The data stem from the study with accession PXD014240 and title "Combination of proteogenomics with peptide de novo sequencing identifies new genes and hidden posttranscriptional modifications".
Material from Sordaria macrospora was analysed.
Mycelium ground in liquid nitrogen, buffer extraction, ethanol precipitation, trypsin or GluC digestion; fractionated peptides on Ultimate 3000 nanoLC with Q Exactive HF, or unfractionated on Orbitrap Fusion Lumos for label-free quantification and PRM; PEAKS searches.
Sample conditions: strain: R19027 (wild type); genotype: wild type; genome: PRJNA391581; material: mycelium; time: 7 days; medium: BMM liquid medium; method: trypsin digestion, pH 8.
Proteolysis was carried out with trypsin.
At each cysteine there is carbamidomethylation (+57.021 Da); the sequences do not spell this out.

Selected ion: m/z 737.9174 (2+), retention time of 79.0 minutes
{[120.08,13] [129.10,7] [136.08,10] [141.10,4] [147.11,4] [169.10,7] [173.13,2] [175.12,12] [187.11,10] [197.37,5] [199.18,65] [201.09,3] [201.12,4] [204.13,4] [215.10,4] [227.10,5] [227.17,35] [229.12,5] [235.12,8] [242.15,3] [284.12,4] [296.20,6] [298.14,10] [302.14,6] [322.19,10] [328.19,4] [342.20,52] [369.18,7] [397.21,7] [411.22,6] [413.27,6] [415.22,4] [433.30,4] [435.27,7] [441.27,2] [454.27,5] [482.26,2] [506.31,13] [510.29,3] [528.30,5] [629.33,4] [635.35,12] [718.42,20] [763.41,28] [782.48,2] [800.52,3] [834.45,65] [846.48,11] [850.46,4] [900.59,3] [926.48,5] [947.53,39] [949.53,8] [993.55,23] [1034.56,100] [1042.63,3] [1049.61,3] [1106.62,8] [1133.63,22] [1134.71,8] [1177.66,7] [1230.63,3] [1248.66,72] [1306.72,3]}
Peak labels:
175.12 → y1
322.19 → y2
435.27 → y3
506.31 → y4
635.35 → y5
763.41 → y6
834.45 → y7
947.53 → y8
1034.56 → y9
1133.63 → y10
1248.66 → y11
227.17 → b2
342.20 → b3
441.27 → b4
528.30 → b5
510.29 → b5-H2O
199.18 → a2
413.27 → a4
169.10 → int. VS-H2O
173.13 → int. SL-CO
187.11 → int. VS
201.09 → int. EA
201.12 → int. SL
215.10 → int. DV
229.12 → int. ID
284.12 → int. DVS-H2O
302.14 → int. DVS
328.19 → int. IDV
415.22 → int. IDVS
120.08 → Imm-F
Peptide call: LIDVSLAQEAIFR (99%)
Molecular formula: C67H111N17O20; Theoretical neutral mass: 1473.8191 Da; Explained intensity: 74%; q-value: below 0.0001; From protein: Tr-type G domain-containing protein (SMACR_05788, A0A8S8ZHF0)